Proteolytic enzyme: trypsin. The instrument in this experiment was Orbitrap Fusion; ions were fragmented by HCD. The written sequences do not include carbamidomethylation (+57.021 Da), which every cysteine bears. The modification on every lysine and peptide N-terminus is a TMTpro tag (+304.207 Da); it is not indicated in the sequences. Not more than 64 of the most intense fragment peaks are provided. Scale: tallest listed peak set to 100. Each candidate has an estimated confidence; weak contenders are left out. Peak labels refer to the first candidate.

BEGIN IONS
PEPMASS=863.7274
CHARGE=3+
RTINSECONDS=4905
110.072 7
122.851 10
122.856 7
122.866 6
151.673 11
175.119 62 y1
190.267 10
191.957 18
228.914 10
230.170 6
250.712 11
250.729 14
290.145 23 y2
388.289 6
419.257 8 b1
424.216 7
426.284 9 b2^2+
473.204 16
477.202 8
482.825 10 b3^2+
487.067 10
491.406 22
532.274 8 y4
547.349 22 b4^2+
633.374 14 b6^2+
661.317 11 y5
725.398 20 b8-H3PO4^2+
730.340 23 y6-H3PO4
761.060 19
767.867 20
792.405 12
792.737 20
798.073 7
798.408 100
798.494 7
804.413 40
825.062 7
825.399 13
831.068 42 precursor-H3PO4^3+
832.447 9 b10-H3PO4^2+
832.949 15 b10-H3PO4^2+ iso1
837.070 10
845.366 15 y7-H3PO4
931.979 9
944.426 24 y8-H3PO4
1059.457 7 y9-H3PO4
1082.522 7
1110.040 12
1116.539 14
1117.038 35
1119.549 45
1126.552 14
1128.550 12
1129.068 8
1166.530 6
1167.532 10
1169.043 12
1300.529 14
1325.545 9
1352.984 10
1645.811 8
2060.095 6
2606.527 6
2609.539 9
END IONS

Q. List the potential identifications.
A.
1) NKLEGDS(ph)DVDS(ph)ELEDR (99%)

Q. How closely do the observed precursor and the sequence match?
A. The theoretical value, m/z 863.7253, yields a relative error of +2.4 ppm.

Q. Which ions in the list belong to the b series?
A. b1, b2, b3, b4 and b6.

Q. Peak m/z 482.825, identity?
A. m/z 482.825 is assigned as b3^2+, that is, the first 3 residues (NKL), charge 2+.

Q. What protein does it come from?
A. Unconventional myosin-XVIIIa (Myo18a, Q9JMH9), residues 1960 to 1975.